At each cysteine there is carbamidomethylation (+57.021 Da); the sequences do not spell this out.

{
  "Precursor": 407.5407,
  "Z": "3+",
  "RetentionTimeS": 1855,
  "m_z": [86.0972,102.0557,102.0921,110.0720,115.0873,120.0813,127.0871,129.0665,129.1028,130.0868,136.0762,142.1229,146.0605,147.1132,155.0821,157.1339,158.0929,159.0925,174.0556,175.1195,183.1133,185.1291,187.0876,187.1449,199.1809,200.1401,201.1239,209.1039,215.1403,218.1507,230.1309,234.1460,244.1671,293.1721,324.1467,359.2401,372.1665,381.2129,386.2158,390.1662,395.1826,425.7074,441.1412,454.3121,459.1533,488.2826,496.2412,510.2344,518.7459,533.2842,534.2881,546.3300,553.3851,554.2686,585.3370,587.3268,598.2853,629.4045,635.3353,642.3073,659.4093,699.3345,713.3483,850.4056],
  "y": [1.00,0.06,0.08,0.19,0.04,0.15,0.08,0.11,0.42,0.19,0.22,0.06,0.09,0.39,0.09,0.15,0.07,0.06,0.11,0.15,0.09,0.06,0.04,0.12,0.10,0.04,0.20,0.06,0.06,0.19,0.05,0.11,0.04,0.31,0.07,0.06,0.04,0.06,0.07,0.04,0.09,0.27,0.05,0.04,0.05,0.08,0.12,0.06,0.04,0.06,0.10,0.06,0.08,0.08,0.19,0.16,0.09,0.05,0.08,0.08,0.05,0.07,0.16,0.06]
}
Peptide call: LAWHASGTYSK
Conf.: secure, 99%
Runners-up: none
PTMs: none | Monoisotopic mass: 1219.5986 Da | Precursor mass error: +1.4 ppm | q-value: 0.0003 | From protein: Cytochrome c peroxidase, mitochondrial (Esi_0095_0043, D8LU51) | Protein positions: 111-121 | Protein's organism: Ectocarpus siliculosus | Observed mass: 1219.600 Da | Order taken from the database: S6-Y9
Annotated peaks: 86.0972 -> imm. L/I; 129.1028 -> y1-H2O; 147.1132 -> y1; 425.7074 -> y8++; 136.0762 -> imm. Y; 110.0720 -> imm. H; 130.0868 -> y1-NH3; 713.3483 -> y7; 157.1339 -> a2; 234.1460 -> y2; 395.1826 -> int. AWH; 642.3073 -> y6; 554.2686 -> y10++; 324.1467 -> int. WH; 209.1039 -> int. HA; 185.1291 -> b2; 850.4056 -> y8; 510.2344 -> y9-NH3++; 159.0925 -> imm. W; 518.7459 -> y9++

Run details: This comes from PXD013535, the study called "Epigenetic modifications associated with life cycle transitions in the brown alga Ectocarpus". organism=Ectocarpus siliculosus. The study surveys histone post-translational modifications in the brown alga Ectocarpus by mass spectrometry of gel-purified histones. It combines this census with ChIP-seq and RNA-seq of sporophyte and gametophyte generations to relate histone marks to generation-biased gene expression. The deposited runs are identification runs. Sample conditions: strain: Ec32; material: histones from isolated nuclei; extract: acid-extracted histones, SDS-PAGE gel band, protease digest. The sample was digested using trypsin. Mass spectrometer Q Exactive HF-X, fragmentation HCD.